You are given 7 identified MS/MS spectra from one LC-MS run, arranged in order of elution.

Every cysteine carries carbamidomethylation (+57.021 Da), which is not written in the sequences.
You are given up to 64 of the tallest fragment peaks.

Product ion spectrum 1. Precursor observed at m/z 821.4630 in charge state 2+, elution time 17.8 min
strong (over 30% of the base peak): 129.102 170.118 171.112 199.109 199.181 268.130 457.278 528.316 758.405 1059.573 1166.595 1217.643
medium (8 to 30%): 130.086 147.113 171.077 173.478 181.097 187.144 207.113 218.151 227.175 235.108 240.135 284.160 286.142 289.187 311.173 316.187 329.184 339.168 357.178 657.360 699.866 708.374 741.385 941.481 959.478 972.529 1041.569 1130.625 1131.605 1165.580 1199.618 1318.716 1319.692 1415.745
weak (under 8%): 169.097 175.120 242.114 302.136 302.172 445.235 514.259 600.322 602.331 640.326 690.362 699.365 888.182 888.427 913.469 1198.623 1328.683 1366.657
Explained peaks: 147.113 = y1, 218.151 = y2, 289.187 = y3, 457.278 = y5, 528.316 = y6, 657.360 = y7, 758.405 = y8, 972.529 = y9, 1059.573 = y10, 1130.625 = y11, 1217.643 = y12, 1415.745 = y14, 708.374 = y14^2, 227.175 = b2, 129.102 = y1-H2O, 130.086 = y1-NH3, 640.326 = y7-NH3, 741.385 = y8-NH3, 1041.569 = y10-H2O, 1199.618 = y12-H2O, 600.322 = y12-H2O^2, 699.365 = y14-H2O^2, 699.866 = y14-NH3^2, 199.181 = a2, 169.097 = int AP, 171.112 = int PT-CO, 181.097 = int PT-H2O, 199.109 = int PT, 240.135 = int APA, 268.130 = int PTS-H2O, 284.160 = int SK(+86.04)-H2O, 286.142 = int PTS, 302.136 = int TEA, 302.172 = int SK(+86.04), 311.173 = int APAA, 316.187 = int K(+86.04)T, 357.178 = int PTSA
Ranking:
1) IIPTSASK(+86.04)TEAPAAAK (strong, 90%)

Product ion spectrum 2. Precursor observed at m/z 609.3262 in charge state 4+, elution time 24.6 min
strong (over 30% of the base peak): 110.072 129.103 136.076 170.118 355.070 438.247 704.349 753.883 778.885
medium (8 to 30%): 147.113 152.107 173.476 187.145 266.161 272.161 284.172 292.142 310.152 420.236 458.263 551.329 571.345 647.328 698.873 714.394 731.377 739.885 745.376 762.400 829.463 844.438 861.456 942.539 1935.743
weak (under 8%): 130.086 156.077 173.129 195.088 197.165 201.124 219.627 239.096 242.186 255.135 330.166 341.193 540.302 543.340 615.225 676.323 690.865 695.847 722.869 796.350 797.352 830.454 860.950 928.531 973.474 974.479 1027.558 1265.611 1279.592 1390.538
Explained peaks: 147.113 = y1, 284.172 = y2, 341.193 = y3, 438.247 = y4, 219.627 = y4^2, 551.329 = y5, 714.394 = y6, 928.531 = y7, 242.186 = b2, 458.263 = b4, 571.345 = b5, 1027.558 = b9, 647.328 = b11^2, 704.349 = b12^2, 753.883 = b13^2, 860.950 = b14^2, 129.103 = y1-H2O, 130.086 = y1-NH3, 266.161 = y2-H2O, 420.236 = y4-H2O, 745.376 = b13-NH3^2, 195.088 = int GH, 292.142 = int PGH, 330.166 = int LTD, 110.072 = imm(H), 136.076 = imm(Y), 861.456 = b14^2 iso1
Ranking:
1) KLTDIINNDHENVK(+86.04)YLPGHK (strong, 90%)

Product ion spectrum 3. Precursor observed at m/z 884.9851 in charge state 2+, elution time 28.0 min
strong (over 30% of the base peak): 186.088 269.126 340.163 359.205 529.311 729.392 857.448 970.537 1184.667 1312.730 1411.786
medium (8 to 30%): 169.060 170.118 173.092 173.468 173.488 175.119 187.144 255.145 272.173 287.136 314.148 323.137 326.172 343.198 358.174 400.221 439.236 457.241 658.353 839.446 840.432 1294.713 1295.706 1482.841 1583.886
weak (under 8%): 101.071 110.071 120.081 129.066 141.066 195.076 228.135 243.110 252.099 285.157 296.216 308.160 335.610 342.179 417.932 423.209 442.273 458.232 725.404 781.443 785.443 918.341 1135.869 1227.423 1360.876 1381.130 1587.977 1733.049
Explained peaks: 175.119 = y1, 272.173 = y2, 359.205 = y3, 529.311 = y5, 658.353 = y6, 729.392 = y7, 857.448 = y8, 970.537 = y9, 1184.667 = y10, 1312.730 = y11, 1411.786 = y12, 1482.841 = y13, 1583.886 = y14, 186.088 = b2, 287.136 = b3, 358.174 = b4, 457.241 = b5, 255.145 = y2-NH3, 342.179 = y3-NH3, 839.446 = y8-H2O, 840.432 = y8-NH3, 1294.713 = y11-H2O, 1295.706 = y11-NH3, 169.060 = b2-NH3, 269.126 = b3-H2O, 340.163 = b4-H2O, 439.236 = b5-H2O, 173.092 = int TA, 228.135 = int VQ, 343.198 = int QK(+86.04), 400.221 = int QTAV, 101.071 = imm(Q)
Ranking:
1) GQTAVQK(+86.04)LQAEGLSPR (strong, 90%)

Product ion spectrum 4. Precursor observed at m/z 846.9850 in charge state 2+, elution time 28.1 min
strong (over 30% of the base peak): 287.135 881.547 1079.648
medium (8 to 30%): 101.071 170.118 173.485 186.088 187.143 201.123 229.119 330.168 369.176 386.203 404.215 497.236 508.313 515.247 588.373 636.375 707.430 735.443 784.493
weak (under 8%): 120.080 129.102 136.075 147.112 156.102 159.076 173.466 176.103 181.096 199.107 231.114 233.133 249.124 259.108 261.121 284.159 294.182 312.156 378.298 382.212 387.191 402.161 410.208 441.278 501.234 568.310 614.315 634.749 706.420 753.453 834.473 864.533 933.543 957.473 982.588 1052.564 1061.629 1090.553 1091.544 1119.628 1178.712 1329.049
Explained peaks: 147.112 = y1, 588.373 = y4, 784.493 = y6, 881.547 = y7, 441.278 = y7^2, 982.588 = y8, 1079.648 = y9, 1178.712 = y10, 229.119 = b2, 330.168 = b3, 387.191 = b4, 515.247 = b5, 614.315 = b6, 129.102 = y1-H2O, 1061.629 = y9-H2O, 312.156 = b3-H2O, 369.176 = b4-H2O, 497.236 = b5-H2O, 201.123 = a2, 159.076 = int TG, 181.096 = int PT-H2O, 186.088 = int GQ, 199.107 = int PT, 287.135 = int TGQ, 294.182 = int PPV, 382.212 = int GQVP, 386.203 = int TGQV, 508.313 = int PPVK(+86.04), 636.375 = int PPVK(+86.04)Q, 735.443 = int PPVK(+86.04)QV, 101.071 = imm(Q)
Ranking:
1) DLTGQVPTPPVK(+86.04)QVK (strong, 90%)

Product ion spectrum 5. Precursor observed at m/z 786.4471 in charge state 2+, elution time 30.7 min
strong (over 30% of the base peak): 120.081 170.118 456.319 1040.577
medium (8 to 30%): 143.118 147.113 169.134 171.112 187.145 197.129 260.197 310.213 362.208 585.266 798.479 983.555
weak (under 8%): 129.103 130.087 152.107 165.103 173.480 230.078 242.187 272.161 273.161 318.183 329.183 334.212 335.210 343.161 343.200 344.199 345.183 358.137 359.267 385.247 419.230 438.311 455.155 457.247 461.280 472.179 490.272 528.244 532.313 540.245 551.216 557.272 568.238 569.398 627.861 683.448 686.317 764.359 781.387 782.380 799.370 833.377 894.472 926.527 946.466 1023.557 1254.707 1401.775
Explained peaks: 147.113 = y1, 260.197 = y2, 359.267 = y3, 456.319 = y4, 569.398 = y5, 683.448 = y6, 798.479 = y7, 926.527 = y8, 983.555 = y9, 1040.577 = y10, 1254.707 = y11, 627.861 = y11^2, 1401.775 = y12, 171.112 = b2, 318.183 = b3, 532.313 = b4, 129.103 = y1-H2O, 130.087 = y1-NH3, 242.187 = y2-H2O, 438.311 = y4-H2O, 1023.557 = y10-NH3, 143.118 = a2, 169.134 = int PV-CO, 197.129 = int PV, 230.078 = int DN, 272.161 = int K(+86.04)G, 310.213 = int IPV, 329.183 = int K(+86.04)GG, 334.212 = int FK(+86.04)-CO, 343.161 = int DNI, 358.137 = int QDN, 362.208 = int FK(+86.04), 419.230 = int FK(+86.04)G, 461.280 = int VFK(+86.04), 120.081 = imm(F)
Ranking:
1) AVFK(+86.04)GGQDNIPVLK (strong, 90%)

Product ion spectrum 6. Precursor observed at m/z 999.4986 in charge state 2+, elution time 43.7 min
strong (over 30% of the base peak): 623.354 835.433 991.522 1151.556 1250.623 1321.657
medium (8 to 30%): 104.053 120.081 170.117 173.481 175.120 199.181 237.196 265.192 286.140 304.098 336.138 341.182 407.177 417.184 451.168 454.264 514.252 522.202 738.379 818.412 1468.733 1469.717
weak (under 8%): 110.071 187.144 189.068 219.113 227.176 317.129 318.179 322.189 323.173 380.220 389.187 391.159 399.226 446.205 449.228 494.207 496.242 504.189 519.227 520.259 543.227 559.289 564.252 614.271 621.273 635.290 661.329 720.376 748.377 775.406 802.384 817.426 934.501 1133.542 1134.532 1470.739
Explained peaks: 175.120 = y1, 322.189 = y2, 623.354 = y4, 738.379 = y5, 835.433 = y6, 934.501 = y7, 991.522 = y8, 1151.556 = y9, 1250.623 = y10, 1321.657 = y11, 661.329 = y11^2, 1468.733 = y12, 227.176 = b2, 399.226 = b4, 748.377 = b7, 720.376 = y5-H2O, 817.426 = y6-H2O, 818.412 = y6-NH3, 1133.542 = y9-H2O, 1134.532 = y9-NH3, 199.181 = a2, 189.068 = int GM, 219.113 = int FA, 286.140 = int LDG, 304.098 = int DGM, 317.129 = int VCG, 318.179 = int FAV, 336.138 = int GMF, 407.177 = int GMFA, 417.184 = int LDGM, 451.168 = int DGMF, 514.252 = int PDSK(+86.04), 104.053 = imm(M), 120.081 = imm(F)
Ranking:
1) ILDGMFAVCGVPDSK(+86.04)FR (strong, 90%)

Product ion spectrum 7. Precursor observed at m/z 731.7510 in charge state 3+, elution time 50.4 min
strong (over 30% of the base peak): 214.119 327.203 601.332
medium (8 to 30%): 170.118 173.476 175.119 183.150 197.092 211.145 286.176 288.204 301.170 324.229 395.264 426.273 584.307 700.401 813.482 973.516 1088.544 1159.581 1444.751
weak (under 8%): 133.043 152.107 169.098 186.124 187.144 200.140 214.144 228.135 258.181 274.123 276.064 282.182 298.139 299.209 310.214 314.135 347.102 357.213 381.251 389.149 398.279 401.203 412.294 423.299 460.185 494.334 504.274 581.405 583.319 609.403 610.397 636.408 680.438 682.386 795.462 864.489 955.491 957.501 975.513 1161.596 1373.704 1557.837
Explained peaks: 175.119 = y1, 288.204 = y2, 504.274 = y4, 601.332 = y5, 301.170 = y5^2, 700.401 = y6, 813.482 = y7, 973.516 = y8, 1088.544 = y9, 1159.581 = y10, 1373.704 = y11, 1444.751 = y12, 1557.837 = y13, 214.119 = b2, 327.203 = b3, 426.273 = b4, 636.408 = b6, 583.319 = y5-H2O, 584.307 = y5-NH3, 682.386 = y6-H2O, 197.092 = b2-NH3, 186.124 = a2, 299.209 = a3, 398.279 = a4, 183.150 = int PL-CO, 200.140 = int NI-CO, 211.145 = int PL, 228.135 = int NI, 258.181 = int AK(+86.04)-CO, 274.123 = int CL, 276.064 = int DC, 286.176 = int AK(+86.04), 310.214 = int IVP, 314.135 = int PSE, 324.229 = int PLI, 347.102 = int ADC, 357.213 = int AK(+86.04)A, 389.149 = int DCL, 395.264 = int PLIA, 401.203 = int K(+86.04)AD, 423.299 = int IVPL, 460.185 = int ADCL, 680.438 = int PLIAK(+86.04)A, 133.043 = imm(C(cam))
Ranking:
1) VNIVPLIAK(+86.04)ADCLVPSEIR (strong, 90%)

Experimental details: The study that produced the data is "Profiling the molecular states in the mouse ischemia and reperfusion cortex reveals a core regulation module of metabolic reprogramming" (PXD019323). Sample: Mus musculus. Protease: trypsin. The peptide ions were fragmented by HCD; the mass spectrometer was Q Exactive Plus.